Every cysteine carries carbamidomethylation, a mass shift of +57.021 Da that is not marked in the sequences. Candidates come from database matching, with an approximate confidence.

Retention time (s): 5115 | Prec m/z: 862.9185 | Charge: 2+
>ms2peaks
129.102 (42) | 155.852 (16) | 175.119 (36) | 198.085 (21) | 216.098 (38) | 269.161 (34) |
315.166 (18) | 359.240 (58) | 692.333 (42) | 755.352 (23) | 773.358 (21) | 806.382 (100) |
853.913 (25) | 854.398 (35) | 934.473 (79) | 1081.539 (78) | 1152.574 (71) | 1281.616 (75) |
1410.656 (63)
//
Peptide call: GGTVEEAFKNSMDLAR
Match confidence: firm
Close rivals: none in contention
PTMs: none
Theoretical neutral mass: 1723.8199 Da
Error: +1.5 ppm
Bond coverage: 10 of 15
Source protein: Alkanal monooxygenase (BATR1942_14975, A0ABN3ZI04)
Protein's organism: Bacillus atrophaeus
Precursor neutral mass: 1723.822 Da
Marked peaks: 175.119: y1; 198.085: b3-H2O; 216.098: b3; 315.166: b4; 359.240: y3; 692.333: y6; 773.358: b8-H2O; 806.382: y7; 853.913: p-H2O^2; 854.398: p-NH3^2; 934.473: y8; 1081.539: y9; 1152.574: y10; 1281.616: y11; 1410.656: y12

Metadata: In terms of species, the sample is from Bacillus atrophaeus ATCC 9372. The enzyme used for digestion was trypsin. The instrument in this experiment was Q Exactive HF.